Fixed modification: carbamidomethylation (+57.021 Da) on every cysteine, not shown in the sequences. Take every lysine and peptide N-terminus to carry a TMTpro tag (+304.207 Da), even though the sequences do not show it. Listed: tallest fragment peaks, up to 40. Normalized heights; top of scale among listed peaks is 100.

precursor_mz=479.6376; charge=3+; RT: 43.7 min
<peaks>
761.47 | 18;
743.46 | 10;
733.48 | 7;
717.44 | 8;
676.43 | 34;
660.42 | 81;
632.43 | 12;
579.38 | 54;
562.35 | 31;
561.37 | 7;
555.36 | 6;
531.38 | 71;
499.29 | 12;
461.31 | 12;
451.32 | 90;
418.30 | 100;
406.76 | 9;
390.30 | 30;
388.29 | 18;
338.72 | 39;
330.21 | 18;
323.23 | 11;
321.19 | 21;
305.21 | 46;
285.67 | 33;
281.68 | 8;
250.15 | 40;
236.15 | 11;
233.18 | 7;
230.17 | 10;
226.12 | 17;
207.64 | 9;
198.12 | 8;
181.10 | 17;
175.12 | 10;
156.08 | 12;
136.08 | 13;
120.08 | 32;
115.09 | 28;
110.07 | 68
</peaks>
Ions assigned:
- 198.12: int PQ-CO
- 226.12: int PQ
- 281.68: y(2)-NH3(2+)
- 305.21: tag ion
- 330.21: y(3)-NH3(2+)
- 338.72: y(3)(2+)
- 390.30: a(1)
- 418.30: b(1)
- 451.32: y(1)
- 531.38: b(2)
- 561.37: y(2)-H2O
- 562.35: y(2)-NH3
- 579.38: y(2)
- 632.43: a(3)
- 660.42: b(3)
- 676.43: y(3)
- 733.48: a(4)
- 743.46: b(4)-H2O
- 761.47: b(4)
Likeliest peptide: ILETPQK
Confidence: 98%
Modified residues: only the fixed ones; Formula: C53[13C]14H115N11[15N]4O18; Precursor mass error: +1.0 ppm; Intensity explained: 64%; Backbone bonds with an ion: 6 of 6; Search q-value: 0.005; Order taken from the database: none

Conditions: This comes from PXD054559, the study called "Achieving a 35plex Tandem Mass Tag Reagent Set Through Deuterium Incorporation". Sample organism: Homo sapiens. Conditions of this sample: material: cells. Digestion: trypsin. Fragmentation: HCD.